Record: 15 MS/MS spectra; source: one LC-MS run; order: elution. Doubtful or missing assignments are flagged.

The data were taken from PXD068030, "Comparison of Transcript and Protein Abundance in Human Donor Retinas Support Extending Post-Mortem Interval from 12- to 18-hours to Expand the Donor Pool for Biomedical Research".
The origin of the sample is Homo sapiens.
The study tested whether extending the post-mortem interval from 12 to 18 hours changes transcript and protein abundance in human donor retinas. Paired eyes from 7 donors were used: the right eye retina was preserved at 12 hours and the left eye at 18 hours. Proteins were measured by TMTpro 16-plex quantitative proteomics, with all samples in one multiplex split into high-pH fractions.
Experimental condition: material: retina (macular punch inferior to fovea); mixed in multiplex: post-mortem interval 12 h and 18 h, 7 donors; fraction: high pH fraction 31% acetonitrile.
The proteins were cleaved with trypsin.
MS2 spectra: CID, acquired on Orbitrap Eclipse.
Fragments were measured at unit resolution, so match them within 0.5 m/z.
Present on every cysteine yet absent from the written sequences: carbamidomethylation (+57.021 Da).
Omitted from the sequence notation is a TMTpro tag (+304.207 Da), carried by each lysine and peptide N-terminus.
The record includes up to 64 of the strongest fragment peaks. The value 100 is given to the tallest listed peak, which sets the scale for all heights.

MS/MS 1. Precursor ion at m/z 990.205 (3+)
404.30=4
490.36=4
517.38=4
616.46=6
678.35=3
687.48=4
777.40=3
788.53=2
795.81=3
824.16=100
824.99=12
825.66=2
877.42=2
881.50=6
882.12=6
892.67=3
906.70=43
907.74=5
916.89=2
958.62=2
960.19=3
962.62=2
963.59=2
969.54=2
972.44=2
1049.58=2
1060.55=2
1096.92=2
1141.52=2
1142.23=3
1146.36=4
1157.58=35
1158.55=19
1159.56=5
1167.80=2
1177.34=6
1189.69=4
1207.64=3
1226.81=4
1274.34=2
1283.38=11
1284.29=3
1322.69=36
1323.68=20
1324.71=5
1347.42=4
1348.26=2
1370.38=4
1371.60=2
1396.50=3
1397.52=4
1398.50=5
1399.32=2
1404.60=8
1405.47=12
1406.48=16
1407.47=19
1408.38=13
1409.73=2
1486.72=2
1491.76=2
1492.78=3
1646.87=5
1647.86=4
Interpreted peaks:
| m/z | ion |
|---|---|
| 824.16 | y12++ |
| 906.70 | b12++ |
| 1322.69 | b10+ |
| 1157.58 | y10+ |
| 1323.68 | b10+ M+1 |
| 1158.55 | y10+ M+1 |
| 1283.38 | y21++ |
| 1177.34 | y19++ |
| 881.50 | y13++ |
| 616.46 | b3+ |
| 1646.87 | y12+ |
| 687.48 | b4+ |
| 1226.81 | y20++ |
| 517.38 | b2+ |
| 1347.42 | b20++ |
| 1146.36 | b17++ |
| 1647.86 | y12+ M+1 |
| 404.30 | b1+ |
| 678.35 | y5+ |
| 1207.64 | b9+ |
| 777.40 | y6+ |
| 788.53 | b5+ |
| 1141.52 | y18++ |
| 1060.55 | y9+ |
| 1049.58 | b7+ |
Hits:
- VLVATCTSAN(+0.98)GKPPSVVSWETR: firm
PTMs: deamidation on N10; Monoisotopic mass: 2967.5985 Da; Cleavages seen: 13 of 21; Neutral mass: 2967.593 Da

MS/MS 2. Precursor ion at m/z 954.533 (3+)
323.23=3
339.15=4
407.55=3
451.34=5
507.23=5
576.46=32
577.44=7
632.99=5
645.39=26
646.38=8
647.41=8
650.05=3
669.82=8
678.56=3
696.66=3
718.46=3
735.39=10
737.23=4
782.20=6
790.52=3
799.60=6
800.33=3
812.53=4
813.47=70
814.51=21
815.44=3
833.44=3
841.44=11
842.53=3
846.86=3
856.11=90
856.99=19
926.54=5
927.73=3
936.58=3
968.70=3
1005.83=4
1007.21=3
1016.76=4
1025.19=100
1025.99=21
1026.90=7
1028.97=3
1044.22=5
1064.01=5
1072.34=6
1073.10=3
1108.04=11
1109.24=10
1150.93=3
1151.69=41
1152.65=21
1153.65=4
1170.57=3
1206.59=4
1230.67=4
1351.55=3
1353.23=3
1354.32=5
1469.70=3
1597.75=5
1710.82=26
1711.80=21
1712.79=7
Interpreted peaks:
| m/z | ion |
|---|---|
| 1025.19 | b15++ |
| 856.11 | b12++ |
| 813.47 | y5+ |
| 1151.69 | y8+ |
| 576.46 | y8++ |
| 1710.82 | b12+ |
| 645.39 | y3+ |
| 1711.80 | b12+ M+1 |
| 814.51 | y5+ M+1 |
| 1152.65 | y8+ M+1 |
| 735.39 | b10++ |
| 646.38 | y3+ M+1 |
| 799.60 | b11++ |
| 926.54 | y6+ |
| 632.99 | y9++ |
| 451.34 | y1+ |
| 1597.75 | b11+ |
| 846.86 | b12-H2O++ |
| 323.23 | y3++ |
| 927.73 | y6+ M+1 |
| 790.52 | b11-H2O++ |
| 1170.57 | a7+ |
| 968.70 | b14++ |
| 1469.70 | b10+ |
Hits:
- SQYVCQQTGLQIPQLPAPPK: good
PTMs: only the fixed ones; Monoisotopic mass: 2860.5766 Da; Cleavages seen: 7 of 19; Neutral mass: 2860.577 Da

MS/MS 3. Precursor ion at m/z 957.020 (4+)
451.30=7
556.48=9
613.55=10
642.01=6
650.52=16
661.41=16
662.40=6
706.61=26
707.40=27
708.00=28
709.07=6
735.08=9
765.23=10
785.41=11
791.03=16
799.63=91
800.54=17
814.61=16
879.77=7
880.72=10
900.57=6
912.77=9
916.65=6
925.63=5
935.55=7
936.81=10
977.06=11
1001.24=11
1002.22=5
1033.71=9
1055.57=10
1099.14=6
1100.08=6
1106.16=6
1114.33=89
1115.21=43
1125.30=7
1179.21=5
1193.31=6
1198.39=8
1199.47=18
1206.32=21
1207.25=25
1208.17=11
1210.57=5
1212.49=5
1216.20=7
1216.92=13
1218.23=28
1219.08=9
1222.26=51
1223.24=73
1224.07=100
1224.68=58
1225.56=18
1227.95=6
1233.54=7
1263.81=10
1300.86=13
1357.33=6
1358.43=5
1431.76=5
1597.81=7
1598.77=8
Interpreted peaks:
| m/z | ion |
|---|---|
| 799.63 | b9++ |
| 1114.33 | y16++ |
| 707.40 | y9++ |
| 706.61 | b7++ |
| 1207.25 | y18++ |
| 1206.32 | b16++ |
| 661.41 | y3+ |
| 814.61 | y11++ |
| 650.52 | y8++ |
| 1001.24 | y14++ |
| 977.06 | b12++ |
| 1055.57 | b22+++ |
| 613.55 | b5++ |
| 765.23 | y10++ |
| 936.81 | y13++ |
| 735.08 | b8++ |
| 556.48 | b4++ |
| 912.77 | b11++ |
| 1033.71 | b13++ |
| 1598.77 | b9+ M+1 |
| 451.30 | y1+ |
| 1597.81 | b9+ |
| 1357.33 | y21++ |
| 642.01 | b6++ |
| 1099.14 | b14++ |
| 662.40 | y3+ M+1 |
Hits:
- KLNFNGEGEPEELMVDNWRPAQPLK selected as M+1: fair
- KLNFNGEGEPEELMVDN(+0.98)WRPAQPLK: speculative
Neutral mass: 3824.051 Da (M+1 peak)

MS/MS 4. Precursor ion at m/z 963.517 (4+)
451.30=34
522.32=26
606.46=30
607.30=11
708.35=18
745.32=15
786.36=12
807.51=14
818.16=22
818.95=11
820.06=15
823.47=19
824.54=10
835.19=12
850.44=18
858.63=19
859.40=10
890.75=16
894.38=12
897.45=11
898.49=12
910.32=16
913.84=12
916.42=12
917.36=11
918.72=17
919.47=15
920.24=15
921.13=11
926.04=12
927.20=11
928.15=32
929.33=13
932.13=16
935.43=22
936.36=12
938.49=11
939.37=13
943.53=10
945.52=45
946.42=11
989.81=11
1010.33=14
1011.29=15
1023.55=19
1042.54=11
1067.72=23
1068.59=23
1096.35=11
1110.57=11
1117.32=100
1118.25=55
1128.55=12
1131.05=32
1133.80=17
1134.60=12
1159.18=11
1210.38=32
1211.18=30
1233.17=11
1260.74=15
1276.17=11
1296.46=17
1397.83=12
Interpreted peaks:
| m/z | ion |
|---|---|
| 1117.32 | b15++ |
| 451.30 | y1+ |
| 1210.38 | b16++ |
| 606.46 | b5++ |
| 522.32 | y2+ |
| 1067.72 | b14++ |
| 818.16 | b9++ |
| 823.47 | y5+ |
| 708.35 | y4+ |
| 918.72 | b11++ |
| 1296.46 | b18++ |
| 1011.29 | b13++ |
| 1260.74 | b17++ |
| 894.38 | y6+ |
| 824.54 | y5+ M+1 |
Hits:
- TMELKPLNVSNNALVWTASDYADGEAK selected as M+1: fair
Neutral mass: 3850.039 Da (M+1 peak)

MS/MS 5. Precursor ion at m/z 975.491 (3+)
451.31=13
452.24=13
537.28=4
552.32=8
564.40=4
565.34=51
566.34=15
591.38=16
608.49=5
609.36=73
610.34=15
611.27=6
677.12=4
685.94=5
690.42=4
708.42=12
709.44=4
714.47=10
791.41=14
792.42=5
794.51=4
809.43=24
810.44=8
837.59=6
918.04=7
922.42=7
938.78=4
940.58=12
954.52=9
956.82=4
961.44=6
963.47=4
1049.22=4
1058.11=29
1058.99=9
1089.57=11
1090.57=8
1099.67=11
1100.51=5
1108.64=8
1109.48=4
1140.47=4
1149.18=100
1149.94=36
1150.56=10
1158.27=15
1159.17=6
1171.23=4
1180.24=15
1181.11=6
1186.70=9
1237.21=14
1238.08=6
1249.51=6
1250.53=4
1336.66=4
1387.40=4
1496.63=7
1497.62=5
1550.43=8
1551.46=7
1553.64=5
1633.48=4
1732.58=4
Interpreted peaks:
| m/z | ion |
|---|---|
| 1149.18 | b17-H2O++ |
| 609.36 | y3+ |
| 565.34 | b2+ |
| 1058.11 | b15++ or y16-H2O++ |
| 809.43 | y5+ |
| 591.38 | y3-H2O+ |
| 1180.24 | y18++ |
| 1158.27 | b17++ |
| 566.34 | b2+ M+1 |
| 610.34 | y3+ M+1 |
| 1237.21 | b19++ |
| 791.41 | b4+ |
| 452.24 | b1+ |
| 451.31 | y1+ |
| 708.42 | y4+ |
| 1089.57 | b7+ |
| 1099.67 | b16-H2O++ |
| 714.47 | y10++ |
| 954.52 | y6-H2O+ |
| 1186.70 | b18++ |
| 1108.64 | b16++ |
| 552.32 | y2+ |
| 810.44 | y5+ M+1 |
| 1090.57 | b7+ M+1 |
| 1496.63 | b10+ |
| 918.04 | y13++ |
| 1249.51 | b8+ |
| 961.44 | b6+ |
| 1497.62 | b10+ M+1 |
| 685.94 | y9++ |
| 1553.64 | b11+ |
| 794.51 | y11++ |
| 709.44 | y4+ M+1 |
| 1336.66 | b9+ |
| 1250.53 | b8+ M+1 |
| 537.28 | a2+ |
| 690.42 | y4-H2O+ |
Hits:
- FIPEGLQCSCGPDWYTVGTK selected as M+1: good
PTMs: only the fixed ones; Monoisotopic mass: 2922.4541 Da; Cleavages seen: 14 of 19; Neutral mass: 2923.451 Da (M+1 peak)

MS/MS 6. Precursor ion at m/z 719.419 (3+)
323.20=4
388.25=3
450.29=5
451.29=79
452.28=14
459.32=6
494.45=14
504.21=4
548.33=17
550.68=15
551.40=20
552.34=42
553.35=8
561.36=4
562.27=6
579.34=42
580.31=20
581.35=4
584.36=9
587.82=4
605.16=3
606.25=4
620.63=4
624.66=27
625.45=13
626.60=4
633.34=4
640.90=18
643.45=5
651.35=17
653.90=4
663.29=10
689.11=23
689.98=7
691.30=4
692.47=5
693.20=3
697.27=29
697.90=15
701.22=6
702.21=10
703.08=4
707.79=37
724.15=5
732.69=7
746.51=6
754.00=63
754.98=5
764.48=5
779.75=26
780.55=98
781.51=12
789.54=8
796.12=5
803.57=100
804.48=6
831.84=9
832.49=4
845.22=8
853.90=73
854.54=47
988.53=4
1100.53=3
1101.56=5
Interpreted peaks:
| m/z | ion |
|---|---|
| 451.29 | y1+ |
| 579.34 | y2+ |
| 624.66 | b9++ |
| 689.11 | b10++ |
| 580.31 | y2+ M+1 |
| 550.68 | b8++ |
| 452.28 | y1+ M+1 |
| 494.45 | b7++ |
| 692.47 | y3+ |
| 620.63 | y8++ |
| 561.36 | y2-H2O+ |
| 1100.53 | b8+ |
Hits:
- SNPELAAIFESIQK selected as M+1: fair
- SN(+0.98)PELAALFESIQK: speculative
Neutral mass: 2155.235 Da (M+1 peak)

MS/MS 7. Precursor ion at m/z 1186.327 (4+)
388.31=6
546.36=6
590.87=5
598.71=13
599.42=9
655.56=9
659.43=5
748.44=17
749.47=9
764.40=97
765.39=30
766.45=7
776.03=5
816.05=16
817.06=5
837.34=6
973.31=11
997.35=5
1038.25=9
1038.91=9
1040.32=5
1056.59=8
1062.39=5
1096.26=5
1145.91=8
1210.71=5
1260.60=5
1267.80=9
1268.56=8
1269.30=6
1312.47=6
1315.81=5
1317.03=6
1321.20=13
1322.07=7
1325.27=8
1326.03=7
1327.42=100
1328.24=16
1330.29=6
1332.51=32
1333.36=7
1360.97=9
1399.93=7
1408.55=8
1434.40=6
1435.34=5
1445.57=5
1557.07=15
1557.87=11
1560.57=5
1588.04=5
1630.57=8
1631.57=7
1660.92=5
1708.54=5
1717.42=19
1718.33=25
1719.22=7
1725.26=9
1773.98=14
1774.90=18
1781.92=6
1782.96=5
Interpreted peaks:
| m/z | ion |
|---|---|
| 764.40 | y4+ |
| 765.39 | y4+ M+1 |
| 1717.42 | b28++ |
| 816.05 | b12++ |
| 1557.07 | y22++ |
| 1773.98 | b29++ |
| 973.31 | y11++ |
| 1038.91 | y12++ |
| 1038.25 | y22+++ |
| 1267.80 | y16++ |
| 1360.97 | y18++ |
| 655.56 | y6++ |
| 1145.91 | y14++ |
| 1325.27 | b22-H2O++ |
| 1630.57 | b12+ |
| 1399.93 | b23++ |
| 1631.57 | b12+ M+1 |
| 1434.40 | y19++ |
| 837.34 | b5+ |
| 997.35 | b6+ |
| 776.03 | y8++ |
| 1445.57 | b10+ |
| 1660.92 | b27++ |
Hits:
- SAPNYCGEFDNAGGMM(+15.99)SVDETLMCSFQILKPSEK: tentative
- SAPNYCGEFDNAGGMMSVDETLM(+15.99)CSFQILKPSEK: speculative
- SAPNYCGEFDNAGGM(+15.99)MSVDETLMCSFQILKPSEK: speculative
The doubt is over which residue is modified.
Neutral mass: 4741.279 Da

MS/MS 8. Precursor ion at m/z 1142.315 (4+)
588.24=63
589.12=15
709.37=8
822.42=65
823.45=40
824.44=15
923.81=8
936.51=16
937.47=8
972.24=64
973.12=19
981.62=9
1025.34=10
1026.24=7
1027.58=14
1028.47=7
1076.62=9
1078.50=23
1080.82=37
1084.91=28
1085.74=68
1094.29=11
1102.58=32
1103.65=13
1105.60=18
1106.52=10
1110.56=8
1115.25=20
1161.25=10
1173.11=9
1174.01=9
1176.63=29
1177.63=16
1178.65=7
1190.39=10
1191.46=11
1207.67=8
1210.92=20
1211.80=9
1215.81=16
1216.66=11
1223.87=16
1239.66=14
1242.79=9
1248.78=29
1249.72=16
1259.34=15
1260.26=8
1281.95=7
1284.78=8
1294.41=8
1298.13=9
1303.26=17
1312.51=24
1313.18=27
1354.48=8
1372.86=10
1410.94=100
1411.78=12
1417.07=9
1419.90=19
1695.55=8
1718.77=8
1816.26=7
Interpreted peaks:
| m/z | ion |
|---|---|
| 822.42 | b4+ |
| 972.24 | y14++ |
| 823.45 | y4+ |
| 1176.63 | b7+ |
| 1248.78 | y8+ |
| 1105.60 | b6+ |
| 1249.72 | y8+ M+1 |
| 936.51 | y5+ |
| 1215.81 | y18++ |
| 1177.63 | b7+ M+1 |
| 824.44 | y4+ M+1 |
| 1259.34 | y19++ |
| 1411.78 | y9+ |
| 1106.52 | b6+ M+1 |
| 981.62 | b14++ |
| 1417.07 | y22++ |
| 709.37 | b3+ |
| 1695.55 | y27++ |
| 937.47 | y5+ M+1 |
| 923.81 | y13++ |
Hits:
- CMLLPWAPTDMLDLSSCTPEPPAEHYQAILEENK selected as M+1: good
PTMs: only the fixed ones; Monoisotopic mass: 4564.2284 Da; Cleavages seen: 14 of 33; Neutral mass: 4565.231 Da (M+1 peak)

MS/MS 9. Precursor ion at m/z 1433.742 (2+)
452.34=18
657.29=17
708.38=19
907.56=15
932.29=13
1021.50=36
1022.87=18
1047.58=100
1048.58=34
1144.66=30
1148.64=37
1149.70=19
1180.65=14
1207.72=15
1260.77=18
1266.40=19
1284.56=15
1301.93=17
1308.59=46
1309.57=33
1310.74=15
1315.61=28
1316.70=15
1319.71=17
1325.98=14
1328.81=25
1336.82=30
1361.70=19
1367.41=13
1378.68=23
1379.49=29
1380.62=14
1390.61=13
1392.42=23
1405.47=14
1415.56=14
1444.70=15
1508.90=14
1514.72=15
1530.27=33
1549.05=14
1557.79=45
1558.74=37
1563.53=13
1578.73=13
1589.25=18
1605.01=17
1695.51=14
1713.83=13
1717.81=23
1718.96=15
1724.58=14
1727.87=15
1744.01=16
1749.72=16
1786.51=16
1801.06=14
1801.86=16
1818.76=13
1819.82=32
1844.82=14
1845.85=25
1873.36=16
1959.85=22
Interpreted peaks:
| m/z | ion |
|---|---|
| 1047.58 | y6+ |
| 1308.59 | y8+ |
| 1557.79 | b10+ |
| 1558.74 | b10+ M+1 |
| 1148.64 | y7+ |
| 1021.50 | b6+ |
| 1048.58 | y6+ M+1 |
| 1309.57 | y8+ M+1 |
| 1315.61 | b8+ |
| 1717.81 | b11+ |
| 1959.85 | y13+ |
| 1149.70 | y7+ M+1 |
| 708.38 | y3+ |
| 452.34 | b1+ |
| 1444.70 | b9+ |
| 1718.96 | b11+ M+1 |
| 1316.70 | b8+ M+1 |
| 1207.72 | y17++ |
| 1844.82 | y12+ |
| 1713.83 | y11+ |
| 1818.76 | b12+ |
Hits:
- FPLMLDMYELCTPELQEK selected as M+1: firm
PTMs: only the fixed ones; Monoisotopic mass: 2864.4659 Da; Cleavages seen: 10 of 17; Neutral mass: 2865.469 Da (M+1 peak)

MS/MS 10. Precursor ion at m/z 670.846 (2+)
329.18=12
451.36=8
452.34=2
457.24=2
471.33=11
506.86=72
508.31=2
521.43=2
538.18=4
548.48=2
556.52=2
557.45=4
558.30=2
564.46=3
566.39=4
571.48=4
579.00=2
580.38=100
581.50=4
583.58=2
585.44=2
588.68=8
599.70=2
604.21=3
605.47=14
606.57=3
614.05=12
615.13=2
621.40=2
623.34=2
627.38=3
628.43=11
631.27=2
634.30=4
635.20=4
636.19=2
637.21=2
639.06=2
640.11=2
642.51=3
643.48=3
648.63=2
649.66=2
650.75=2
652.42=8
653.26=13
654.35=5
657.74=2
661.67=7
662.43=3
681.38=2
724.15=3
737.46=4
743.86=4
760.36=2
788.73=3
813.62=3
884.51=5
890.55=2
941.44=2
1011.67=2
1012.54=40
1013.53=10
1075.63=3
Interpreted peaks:
| m/z | ion |
|---|---|
| 1012.54 | b7+ |
| 329.18 | y2+ |
| 1013.53 | b7+ M+1 |
| 884.51 | b5+ |
| 737.46 | b4+ |
| 604.21 | y5+ |
| 941.44 | b6+ |
Hits:
- AVDFFGAFY: tentative
Neutral mass: 1339.677 Da

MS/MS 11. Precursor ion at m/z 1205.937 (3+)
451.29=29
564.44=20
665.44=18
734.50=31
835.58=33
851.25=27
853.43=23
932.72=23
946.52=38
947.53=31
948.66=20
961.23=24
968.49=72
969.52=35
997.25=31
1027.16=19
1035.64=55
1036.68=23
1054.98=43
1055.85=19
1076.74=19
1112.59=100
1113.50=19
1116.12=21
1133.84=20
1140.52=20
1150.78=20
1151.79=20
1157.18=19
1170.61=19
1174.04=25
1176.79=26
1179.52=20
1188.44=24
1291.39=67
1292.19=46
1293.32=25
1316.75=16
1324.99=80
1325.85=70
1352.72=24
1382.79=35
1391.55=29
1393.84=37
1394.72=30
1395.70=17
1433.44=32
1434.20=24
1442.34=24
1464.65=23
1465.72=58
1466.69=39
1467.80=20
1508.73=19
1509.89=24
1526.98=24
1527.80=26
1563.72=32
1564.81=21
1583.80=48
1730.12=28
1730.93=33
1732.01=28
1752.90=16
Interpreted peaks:
| m/z | ion |
|---|---|
| 1324.99 | y20++ |
| 968.49 | b6+ |
| 1291.39 | b19++ |
| 1035.64 | y7+ |
| 1054.98 | b15++ |
| 1393.84 | y10+ |
| 969.52 | b6+ M+1 |
| 835.58 | y5+ |
| 1563.72 | b11+ |
| 734.50 | y4+ |
| 997.25 | b14++ |
| 1394.72 | y10+ M+1 |
| 1391.55 | b21++ |
| 451.29 | y1+ |
| 851.25 | b12++ |
| 1526.98 | b24++ |
| 1188.44 | b8+ |
| 1036.68 | y7+ M+1 |
| 1464.65 | b10+ |
| 932.72 | b13++ |
| 853.43 | b5+ |
| 1564.81 | b11+ M+1 |
| 1150.78 | y8+ |
| 1140.52 | b17++ |
| 564.44 | y2+ |
| 948.66 | y6+ |
| 1508.73 | y11+ |
| 1076.74 | y16++ |
| 1027.16 | y15++ |
| 1170.61 | b8-H2O+ |
| 665.44 | b3+ |
| 1752.90 | y13+ |
Hits:
- FNVGMN(+0.98)GYYIVHYEDDGWDSLTGLLK: firm
PTMs: deamidation on N6; Monoisotopic mass: 3614.7889 Da; Cleavages seen: 19 of 25; Neutral mass: 3614.789 Da

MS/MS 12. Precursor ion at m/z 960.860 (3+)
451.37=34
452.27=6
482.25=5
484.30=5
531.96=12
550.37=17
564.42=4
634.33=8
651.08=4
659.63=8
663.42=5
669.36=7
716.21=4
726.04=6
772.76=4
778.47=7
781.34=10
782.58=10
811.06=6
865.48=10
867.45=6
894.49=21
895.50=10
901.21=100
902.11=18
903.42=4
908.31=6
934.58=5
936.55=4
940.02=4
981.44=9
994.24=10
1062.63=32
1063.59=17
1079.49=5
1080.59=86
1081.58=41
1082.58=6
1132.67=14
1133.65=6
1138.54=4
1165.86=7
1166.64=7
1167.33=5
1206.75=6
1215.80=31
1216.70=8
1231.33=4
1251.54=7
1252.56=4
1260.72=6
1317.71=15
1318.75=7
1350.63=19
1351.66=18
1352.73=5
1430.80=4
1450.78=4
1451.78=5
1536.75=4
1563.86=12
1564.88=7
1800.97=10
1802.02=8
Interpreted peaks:
| m/z | ion |
|---|---|
| 901.21 | y14++ |
| 1080.59 | b7+ |
| 1081.58 | b7+ M+1 |
| 451.37 | y1+ |
| 1062.63 | b7-H2O+ |
| 1215.80 | b20++ |
| 894.49 | b5+ |
| 550.37 | y2+ |
| 1063.59 | b7-H2O+ M+1 |
| 1317.71 | y10+ |
| 1132.67 | y8+ |
| 1563.86 | b11+ |
| 782.58 | b11++ |
| 781.34 | b4+ |
| 994.24 | y16++ |
| 895.50 | b5+ M+1 |
| 865.48 | y5+ |
| 1800.97 | y14+ |
| 981.44 | b6+ |
| 1802.02 | y14+ M+1 |
| 659.63 | y10++ |
| 634.33 | b3+ |
| 778.47 | y4+ |
| 1564.88 | b11+ M+1 |
| 1318.75 | y10+ M+1 |
| 1206.75 | b20-H2O++ |
| 726.04 | b10++ |
| 811.06 | b12++ |
| 452.27 | y1+ M+1 |
| 1260.72 | y9+ |
| 1133.65 | y8+ M+1 |
| 663.42 | y3+ |
| 1450.78 | b10+ |
| 1231.33 | y20++ |
| 1430.80 | y11+ |
Hits:
- DDVFLSVPCILGQN(-17.03)GISDLVK: fair
Neutral mass: 2879.558 Da

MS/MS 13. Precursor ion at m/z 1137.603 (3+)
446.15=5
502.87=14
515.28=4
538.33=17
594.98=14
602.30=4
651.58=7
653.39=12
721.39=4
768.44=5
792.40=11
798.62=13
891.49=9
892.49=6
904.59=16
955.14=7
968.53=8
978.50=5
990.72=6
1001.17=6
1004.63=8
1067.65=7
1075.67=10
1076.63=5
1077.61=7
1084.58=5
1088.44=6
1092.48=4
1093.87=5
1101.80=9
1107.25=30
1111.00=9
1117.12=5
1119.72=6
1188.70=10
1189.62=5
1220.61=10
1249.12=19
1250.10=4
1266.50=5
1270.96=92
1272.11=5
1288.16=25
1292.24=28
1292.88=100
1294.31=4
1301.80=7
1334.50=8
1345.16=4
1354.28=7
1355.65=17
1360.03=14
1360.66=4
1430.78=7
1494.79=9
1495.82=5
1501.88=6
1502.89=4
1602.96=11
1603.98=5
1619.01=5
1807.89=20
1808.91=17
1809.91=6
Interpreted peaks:
| m/z | ion |
|---|---|
| 1807.89 | y17+ |
| 1808.91 | y17+ M+1 |
| 538.33 | b8++ |
| 904.59 | y17++ |
| 594.98 | b9++ |
| 502.87 | b7++ |
| 798.62 | y15++ |
| 653.39 | y6+ |
| 792.40 | b5+ |
| 1602.96 | b13+ |
| 1075.67 | b8+ |
| 1188.70 | b9+ |
| 891.49 | b6+ |
| 1494.79 | y14+ |
| 968.53 | y9+ |
| 1004.63 | b7+ |
| 1430.78 | b11+ |
| 1067.65 | y10+ |
| 955.14 | y18++ |
| 1301.80 | b10+ |
| 892.49 | b6+ M+1 |
| 1501.88 | b12+ |
| 990.72 | y19++ |
| 1189.62 | b9+ M+1 |
| 768.44 | y7+ |
| 1603.98 | b13+ M+1 |
| 1076.63 | b8+ M+1 |
| 1495.82 | y14+ M+1 |
| 721.39 | b4+ |
| 1345.16 | y26++ |
| 1502.89 | b12+ M+1 |
Hits:
- MGVEAVIALLEATPDTPACVVSLN(+0.98)GNHAVR selected as M+1: good
PTMs: deamidation on N24; Monoisotopic mass: 3408.7706 Da; Cleavages seen: 16 of 29; Neutral mass: 3409.787 Da (M+1 peak)

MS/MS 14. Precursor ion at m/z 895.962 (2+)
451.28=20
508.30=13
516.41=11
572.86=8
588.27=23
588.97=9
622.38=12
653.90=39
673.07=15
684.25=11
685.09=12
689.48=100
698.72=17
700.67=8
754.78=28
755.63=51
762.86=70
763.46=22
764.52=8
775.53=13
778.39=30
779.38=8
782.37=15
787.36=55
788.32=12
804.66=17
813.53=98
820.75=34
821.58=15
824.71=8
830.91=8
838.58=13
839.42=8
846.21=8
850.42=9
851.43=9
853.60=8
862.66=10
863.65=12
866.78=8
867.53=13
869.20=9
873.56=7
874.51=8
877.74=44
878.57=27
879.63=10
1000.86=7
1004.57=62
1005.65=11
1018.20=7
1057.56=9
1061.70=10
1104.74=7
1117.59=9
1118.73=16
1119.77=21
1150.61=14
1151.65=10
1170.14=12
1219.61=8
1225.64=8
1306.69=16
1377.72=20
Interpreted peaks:
| m/z | ion |
|---|---|
| 1004.57 | b6+ |
| 787.36 | y8+ |
| 778.39 | b4+ |
| 1377.72 | b11+ |
| 1306.69 | b10+ |
| 1118.73 | b8+ |
| 788.32 | y8+ M+1 |
| 1005.65 | b6+ M+1 |
| 1061.70 | b7+ |
| 779.38 | b4+ M+1 |
| 874.51 | b5-NH3+ |
| 873.56 | b5-H2O+ |
Hits:
- VNEMIIGGGMAFTF: good
PTMs: only the fixed ones; Monoisotopic mass: 1789.9068 Da; Cleavages seen: 6 of 13; Neutral mass: 1789.909 Da

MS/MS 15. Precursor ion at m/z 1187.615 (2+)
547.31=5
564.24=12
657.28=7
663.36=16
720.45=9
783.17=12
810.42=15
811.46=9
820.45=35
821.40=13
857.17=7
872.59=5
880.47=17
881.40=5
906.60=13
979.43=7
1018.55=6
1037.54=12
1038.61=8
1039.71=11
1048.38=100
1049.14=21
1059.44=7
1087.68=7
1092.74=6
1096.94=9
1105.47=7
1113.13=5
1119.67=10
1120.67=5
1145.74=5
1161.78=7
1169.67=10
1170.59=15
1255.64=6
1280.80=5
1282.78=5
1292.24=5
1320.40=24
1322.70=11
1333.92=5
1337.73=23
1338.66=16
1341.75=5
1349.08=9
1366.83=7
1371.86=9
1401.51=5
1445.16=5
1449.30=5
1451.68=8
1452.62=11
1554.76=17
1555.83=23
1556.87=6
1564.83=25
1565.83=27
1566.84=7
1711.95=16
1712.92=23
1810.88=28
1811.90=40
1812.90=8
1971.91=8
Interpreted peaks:
| m/z | ion |
|---|---|
| 820.45 | b5+ |
| 1810.88 | b14+ |
| 1565.83 | b12+ M+1 |
| 1564.83 | b12+ |
| 1337.73 | b10+ |
| 1554.76 | y14+ |
| 663.36 | y6+ |
| 1711.95 | b13+ |
| 810.42 | y7+ |
| 821.40 | b5+ M+1 |
| 1037.54 | y9+ |
| 564.24 | y5+ |
| 1119.67 | b8+ |
| 811.46 | y7+ M+1 |
| 1038.61 | y9+ M+1 |
| 1451.68 | b11+ |
| 1255.64 | y11+ |
| 1018.55 | b7+ |
| 1120.67 | b8+ M+1 |
| 547.31 | y5-NH3+ |
Hits:
- VEGTEPTTAFNLFVGNLNF: good
PTMs: only the fixed ones; Monoisotopic mass: 2373.2177 Da; Cleavages seen: 8 of 18; Neutral mass: 2373.215 Da